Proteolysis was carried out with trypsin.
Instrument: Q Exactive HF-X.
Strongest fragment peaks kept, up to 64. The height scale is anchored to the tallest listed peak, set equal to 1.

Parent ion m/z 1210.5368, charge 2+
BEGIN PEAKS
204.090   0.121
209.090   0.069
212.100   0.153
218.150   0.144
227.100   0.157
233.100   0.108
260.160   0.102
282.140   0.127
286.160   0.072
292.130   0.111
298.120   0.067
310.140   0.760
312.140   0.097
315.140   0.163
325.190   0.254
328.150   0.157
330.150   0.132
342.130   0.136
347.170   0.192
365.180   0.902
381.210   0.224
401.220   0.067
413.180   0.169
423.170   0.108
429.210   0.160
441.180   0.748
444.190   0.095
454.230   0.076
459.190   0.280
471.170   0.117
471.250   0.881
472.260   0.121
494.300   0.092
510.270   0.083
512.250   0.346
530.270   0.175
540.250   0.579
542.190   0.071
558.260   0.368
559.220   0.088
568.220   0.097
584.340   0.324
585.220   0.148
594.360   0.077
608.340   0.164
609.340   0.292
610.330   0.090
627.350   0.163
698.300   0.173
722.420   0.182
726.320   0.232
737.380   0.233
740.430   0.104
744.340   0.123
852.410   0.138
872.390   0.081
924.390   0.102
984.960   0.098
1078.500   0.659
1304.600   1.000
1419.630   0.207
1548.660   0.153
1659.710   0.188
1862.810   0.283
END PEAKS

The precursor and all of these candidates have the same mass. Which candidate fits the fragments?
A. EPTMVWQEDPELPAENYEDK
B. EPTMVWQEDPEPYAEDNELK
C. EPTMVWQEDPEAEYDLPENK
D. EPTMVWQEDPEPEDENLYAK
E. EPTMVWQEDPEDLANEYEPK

Best fit: D
The b and y ion matches total 11 for A, 11 for B, 11 for C, 17 for D and 11 for E.

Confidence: very high
Annotation: y11 (1304.600) | b3-H2O (310.140) | b4-H2O (441.180) | y9 (1078.500) | b5-H2O (540.250) | b5 (558.260) | y15 (1862.810) | b4 (459.190) | y6 (737.380) | b6-H2O (726.320) | y3 (381.210) | y12 (1419.630) | y14-NH3 (1659.710) | internal PEDENL (698.300) | y5 (608.340) | b2 (227.100) | b3 (328.150) | y13 (1548.660) | y2 (218.150) | y7 (852.410) | internal EDP (342.130) | internal PTM (330.150) | b6 (744.340) | internal EDPE (471.170) | internal PTM-H2O (312.140) | internal WQE (444.190) | y4 (494.300) | b7 (872.390) | b2-H2O (209.090)